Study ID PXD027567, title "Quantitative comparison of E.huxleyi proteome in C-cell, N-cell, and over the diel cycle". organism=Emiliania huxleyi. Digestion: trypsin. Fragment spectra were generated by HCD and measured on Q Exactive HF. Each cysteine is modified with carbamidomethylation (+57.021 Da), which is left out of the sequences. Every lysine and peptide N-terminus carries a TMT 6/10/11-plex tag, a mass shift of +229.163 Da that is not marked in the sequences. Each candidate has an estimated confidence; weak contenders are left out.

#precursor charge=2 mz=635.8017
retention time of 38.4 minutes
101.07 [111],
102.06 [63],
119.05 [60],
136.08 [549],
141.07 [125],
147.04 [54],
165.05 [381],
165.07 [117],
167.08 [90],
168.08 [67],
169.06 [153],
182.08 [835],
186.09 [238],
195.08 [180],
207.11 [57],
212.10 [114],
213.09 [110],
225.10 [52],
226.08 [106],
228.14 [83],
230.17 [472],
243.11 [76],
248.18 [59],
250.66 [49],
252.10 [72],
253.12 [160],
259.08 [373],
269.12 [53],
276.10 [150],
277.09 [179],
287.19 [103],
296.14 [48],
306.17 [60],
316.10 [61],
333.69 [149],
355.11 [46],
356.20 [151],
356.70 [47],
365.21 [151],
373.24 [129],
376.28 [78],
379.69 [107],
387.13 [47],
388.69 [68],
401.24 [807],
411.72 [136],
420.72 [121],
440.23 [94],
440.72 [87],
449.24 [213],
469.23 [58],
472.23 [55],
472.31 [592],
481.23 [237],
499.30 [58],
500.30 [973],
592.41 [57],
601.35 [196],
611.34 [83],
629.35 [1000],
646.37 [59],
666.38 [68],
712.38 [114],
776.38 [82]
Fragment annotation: 182.08 y1+ +Y; 253.12 y2+ +A; 287.19 b1+ +G; 401.24 b2+ +N; 500.30 b3+ +V; 629.35 b4+ +E; 776.38 b5+ +M[Oxidation]; 611.34 b4-H2O+; 712.38 b5-CH4SO+; 373.24 a2+; 472.31 a3+; 601.35 a4+; 186.09 int. QG; 243.11 int. QGG; 259.08 int. EM[Oxidation]-H2O; 276.10 int. M[Oxidation]Q; 277.09 int. EM[Oxidation]; 101.07 imm Q; 102.06 imm E; 136.08 imm Y; 230.17 intact tag
Call: GNVEM[Oxidation]QGGAY, secure
PTMs: oxidation on M5
Intensity explained: 63%
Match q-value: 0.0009
From protein: fructose-bisphosphate aldolase (EHUX00137_LOCUS43421, A0A6T0BKL7)
Location: 368-377
Precursor neutral mass: 1269.589 Da